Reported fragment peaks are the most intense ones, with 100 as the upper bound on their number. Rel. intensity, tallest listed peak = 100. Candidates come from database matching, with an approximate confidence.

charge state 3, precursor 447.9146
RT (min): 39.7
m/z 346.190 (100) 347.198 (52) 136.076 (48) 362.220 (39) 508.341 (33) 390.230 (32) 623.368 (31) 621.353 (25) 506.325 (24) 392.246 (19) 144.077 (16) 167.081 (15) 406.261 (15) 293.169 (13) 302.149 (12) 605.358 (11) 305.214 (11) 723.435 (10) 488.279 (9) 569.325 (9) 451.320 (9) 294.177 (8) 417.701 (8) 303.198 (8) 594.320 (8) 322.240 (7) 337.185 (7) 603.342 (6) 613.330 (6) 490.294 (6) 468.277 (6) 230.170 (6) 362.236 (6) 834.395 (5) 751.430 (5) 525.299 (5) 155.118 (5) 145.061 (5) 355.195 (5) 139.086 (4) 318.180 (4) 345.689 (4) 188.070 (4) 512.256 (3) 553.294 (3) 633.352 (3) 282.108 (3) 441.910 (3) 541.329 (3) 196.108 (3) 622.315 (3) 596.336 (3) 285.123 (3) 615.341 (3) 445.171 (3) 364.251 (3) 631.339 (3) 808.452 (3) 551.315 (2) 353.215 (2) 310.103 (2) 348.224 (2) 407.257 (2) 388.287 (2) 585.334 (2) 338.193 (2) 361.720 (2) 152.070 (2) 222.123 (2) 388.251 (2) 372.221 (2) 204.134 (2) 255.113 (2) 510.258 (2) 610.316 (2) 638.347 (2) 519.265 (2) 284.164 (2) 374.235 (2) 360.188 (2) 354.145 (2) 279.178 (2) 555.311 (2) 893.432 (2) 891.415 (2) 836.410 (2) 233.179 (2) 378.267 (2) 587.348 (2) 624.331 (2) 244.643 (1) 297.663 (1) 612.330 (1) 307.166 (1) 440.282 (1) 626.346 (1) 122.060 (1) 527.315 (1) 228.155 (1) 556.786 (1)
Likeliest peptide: [TMTpro]-NANDDGK[TMTpro]
Confidence in the match: fairly confident
Monoisotopic mass: 1340.7181 Da
Precursor mass error: +2.9 ppm
Intensity explained: 14%
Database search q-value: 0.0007
From protein: Probable ATP-dependent RNA helicase DDX59 (DDX59, Q5T1V6)
Measured neutral mass: 1340.722 Da
Peak identities:
| m/z | ion |
|---|---|
| 305.214 | cleaved tag |
| 441.910 | precursor-H2O^3+ |
| 451.320 | y1 |
| 490.294 | b2 |
| 508.341 | y2 |
| 605.358 | y3-H2O |
| 623.368 | y3 |
| 834.395 | b5 |
| 891.415 | b6 |

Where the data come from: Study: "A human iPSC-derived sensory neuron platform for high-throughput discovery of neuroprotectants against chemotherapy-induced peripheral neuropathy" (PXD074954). Sample origin: Homo sapiens. Experimental condition: run type: fraction series; extract: Fe-NTA phosphopeptide enrichment; fraction: 6. Protease used: trypsin. Mass spectrometer: Orbitrap Ascend. Fragmentation method: HCD.